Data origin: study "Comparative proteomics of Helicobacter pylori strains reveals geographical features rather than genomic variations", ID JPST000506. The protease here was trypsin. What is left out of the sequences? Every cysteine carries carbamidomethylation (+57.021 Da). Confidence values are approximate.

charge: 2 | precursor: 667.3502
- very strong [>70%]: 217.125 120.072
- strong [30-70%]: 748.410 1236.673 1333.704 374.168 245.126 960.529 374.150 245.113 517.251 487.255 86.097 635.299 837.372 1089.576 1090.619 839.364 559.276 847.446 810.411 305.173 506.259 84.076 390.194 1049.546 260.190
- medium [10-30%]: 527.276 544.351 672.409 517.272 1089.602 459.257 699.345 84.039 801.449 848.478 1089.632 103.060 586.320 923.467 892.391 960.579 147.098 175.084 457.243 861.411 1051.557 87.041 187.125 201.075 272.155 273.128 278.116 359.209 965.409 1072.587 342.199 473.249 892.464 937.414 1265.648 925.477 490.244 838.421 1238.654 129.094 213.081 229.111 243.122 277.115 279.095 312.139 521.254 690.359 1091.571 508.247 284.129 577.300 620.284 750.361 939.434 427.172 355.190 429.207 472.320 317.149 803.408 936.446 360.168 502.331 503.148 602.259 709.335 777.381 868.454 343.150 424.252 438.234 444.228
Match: PFELVLEDMLK
Confidence in the match: 0.99
Formula: C62H100N12O18S; Precursor mass error: -10.5 ppm; Matched intensity: 19%; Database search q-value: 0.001; Observed mass: 1332.686 Da
Identified fragments:
Imm-L/I 86.097
b2 245.126
y2 260.190
b3 374.168
a4 459.257
b4 487.255
y4 506.259
b5 586.320
y5 635.299
y7 847.446
y8 960.529
y9 1089.576